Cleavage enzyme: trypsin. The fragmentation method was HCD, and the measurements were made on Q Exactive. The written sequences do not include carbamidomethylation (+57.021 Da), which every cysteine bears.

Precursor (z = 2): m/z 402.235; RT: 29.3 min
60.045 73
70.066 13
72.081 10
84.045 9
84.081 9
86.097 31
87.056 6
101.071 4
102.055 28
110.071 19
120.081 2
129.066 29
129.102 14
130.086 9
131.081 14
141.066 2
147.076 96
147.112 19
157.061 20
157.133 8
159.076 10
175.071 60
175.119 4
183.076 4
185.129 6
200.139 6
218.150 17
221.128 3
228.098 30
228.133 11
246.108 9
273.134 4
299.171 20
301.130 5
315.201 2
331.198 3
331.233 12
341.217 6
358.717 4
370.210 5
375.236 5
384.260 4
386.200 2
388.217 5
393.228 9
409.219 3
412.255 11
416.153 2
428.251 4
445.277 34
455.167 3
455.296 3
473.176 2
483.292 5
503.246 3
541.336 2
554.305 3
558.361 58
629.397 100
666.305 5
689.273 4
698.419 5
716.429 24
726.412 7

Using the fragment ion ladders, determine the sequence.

The precursor at m/z 402.235 with charge 2+ has a neutral mass of 802.455 Da.

Here is the y series, read from the C-terminus and starting from water plus a proton (19.018):
y1 147.112: +128.094 = K
y2 218.150: +71.038 = A
y3 331.233: +113.083 = L/I
y4 445.277: +114.044 = N
y5 558.361: +113.084 = L/I
y6 629.397: +71.036 = A
y7 716.429: +87.032 = S
How far from the last y ion to MH+? 87.03 = S

Reading the b ions from the N-terminus, with a proton (1.007) as the start:
b2 175.071: +174.064 = perhaps S + S
b3 246.108: +71.037 = A

The peptide comes out as SSALNLAK, calculated mass 802.455 Da. Caveat: nothing in these steps tells L from I.

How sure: near certain, 99%
Matched peaks:
mz,ion
629.397,y6
147.076,a2
60.045,a1
175.071,b2
558.361,y5
445.277,y4
86.097,immonium L/I
228.098,b3-H2O
716.429,y7
157.061,b2-H2O
299.171,int(ALN)
147.112,y1
218.150,y2
131.081,int(SA-CO)
129.102,y1-H2O
331.233,y3
412.255,int(ALNL)
228.133,int(LN)
159.076,int(SA)
84.081,immonium K-NH3
130.086,y1-NH3
393.228,precursor-H2O^2+
246.108,b3
157.133,int(AL-CO)
87.056,immonium N
185.129,int(AL)
341.217,int(LNL)
200.139,y2-H2O
698.419,y7-H2O
358.717,y7^2+
428.251,y4-NH3
315.201,y6^2+
141.066,int(SA-H2O)
541.336,y5-NH3
386.200,int(SALN)